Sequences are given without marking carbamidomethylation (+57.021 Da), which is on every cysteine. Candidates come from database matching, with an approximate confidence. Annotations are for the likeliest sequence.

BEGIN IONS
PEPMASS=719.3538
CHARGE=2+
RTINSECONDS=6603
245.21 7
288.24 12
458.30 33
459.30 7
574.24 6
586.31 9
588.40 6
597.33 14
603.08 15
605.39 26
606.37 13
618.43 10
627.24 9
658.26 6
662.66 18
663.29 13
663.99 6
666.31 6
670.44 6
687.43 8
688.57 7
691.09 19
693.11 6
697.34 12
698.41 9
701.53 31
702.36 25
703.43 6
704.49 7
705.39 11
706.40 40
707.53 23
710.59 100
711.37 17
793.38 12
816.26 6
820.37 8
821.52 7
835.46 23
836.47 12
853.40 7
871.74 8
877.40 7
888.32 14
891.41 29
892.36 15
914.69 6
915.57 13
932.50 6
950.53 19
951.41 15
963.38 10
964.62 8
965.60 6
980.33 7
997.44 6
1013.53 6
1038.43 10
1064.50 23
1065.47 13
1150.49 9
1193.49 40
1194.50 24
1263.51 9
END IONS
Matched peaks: 245.21: b2+, 288.24: y2+, 458.30: y4+, 459.30: y4+ isotope, 586.31: b5-NH3+, 597.33: y10++, 603.08: b5+, 605.39: y5+, 606.37: y5+ isotope, 663.29: y11++, 706.40: y6+, 707.53: y6+ isotope, 710.59: precursor-H2O++, 816.26: b7-NH3+, 835.46: y7+, 836.47: y7+ isotope, 932.50: y8-H2O+, 950.53: y8+, 963.38: b8-NH3+, 980.33: b8+, 1064.50: y9+, 1065.47: y9+ isotope, 1150.49: b10+, 1193.49: y10+, 1194.50: y10+ isotope, 1263.51: b11+
Peptide: LMENDETFGLLR
Probability: 99%
Alternatives: none close
Calculated mass: 1436.6970 Da
Share of listed intensity explained: 56%
Backbone bonds with an ion: 10 of 11
Observed mass: 1436.693 Da
Stretches of unproven order: G9-L10

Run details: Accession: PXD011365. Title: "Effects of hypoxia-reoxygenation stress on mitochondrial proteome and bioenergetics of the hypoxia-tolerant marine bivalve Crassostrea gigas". Biological source: Magallana gigas. Recorded for this sample: material: gill mitochondria; extract: phosphoprotein-enriched mitochondrial proteins. Digestion protease: trypsin. Fragmentation = CID. Low-resolution MS/MS; allow 0.5 m/z on fragment masses.